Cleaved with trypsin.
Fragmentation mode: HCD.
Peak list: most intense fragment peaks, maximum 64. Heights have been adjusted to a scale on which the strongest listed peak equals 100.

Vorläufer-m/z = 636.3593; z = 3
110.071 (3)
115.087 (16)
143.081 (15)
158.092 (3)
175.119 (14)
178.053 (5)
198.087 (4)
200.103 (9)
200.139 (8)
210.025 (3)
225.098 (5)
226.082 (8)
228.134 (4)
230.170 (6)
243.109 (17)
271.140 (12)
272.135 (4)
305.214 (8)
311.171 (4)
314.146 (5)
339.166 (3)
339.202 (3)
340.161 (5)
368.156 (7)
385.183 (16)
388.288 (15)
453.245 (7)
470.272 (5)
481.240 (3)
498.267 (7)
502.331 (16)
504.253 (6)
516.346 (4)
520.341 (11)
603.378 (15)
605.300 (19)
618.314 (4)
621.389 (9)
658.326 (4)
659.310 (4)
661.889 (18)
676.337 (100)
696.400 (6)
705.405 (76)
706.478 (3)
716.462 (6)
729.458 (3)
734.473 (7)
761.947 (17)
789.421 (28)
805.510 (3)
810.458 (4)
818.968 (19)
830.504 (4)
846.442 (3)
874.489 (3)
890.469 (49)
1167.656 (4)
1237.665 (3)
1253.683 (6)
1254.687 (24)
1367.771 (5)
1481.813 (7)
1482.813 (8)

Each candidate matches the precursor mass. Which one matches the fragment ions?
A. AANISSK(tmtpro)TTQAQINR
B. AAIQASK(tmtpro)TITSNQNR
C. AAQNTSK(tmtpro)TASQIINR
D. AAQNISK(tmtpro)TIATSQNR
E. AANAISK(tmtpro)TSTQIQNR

AAQNISK(tmtpro)TIATSQNR, option D. b and y ions with a match: 2 for A, 2 for B, 6 for C, 14 for D and 3 for E.

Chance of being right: 99%
Identified fragments: 676.337 y6; 705.405 y10²⁺; 890.469 y8; 789.421 y7; 605.300 y5; 818.968 y12²⁺; 661.889 y9²⁺; 243.109 internal QN; 761.947 y11²⁺; 502.331 internal SK(tmtpro)-H2O; 115.087 a2; 385.183 b4; 143.081 b2; 603.378 internal SK(tmtpro)T-H2O; 175.119 y1; 271.140 b3; 520.341 internal SK(tmtpro); 621.389 internal SK(tmtpro)T; 200.103 internal AQ; 305.214 intact tag; 200.139 internal NI-CO; 498.267 b5; 734.473 internal ISK(tmtpro)T; 368.156 b4-NH3; 696.400 y10-H2O²⁺; 504.253 y4; 314.146 internal AQN; 470.272 a5; 272.135 y2-NH3; 659.310 y6-NH3; 658.326 y6-H2O; 810.458 y12-NH3²⁺; 228.134 internal NI; 481.240 b5-NH3; 874.489 y13-NH3²⁺; 158.092 y1-NH3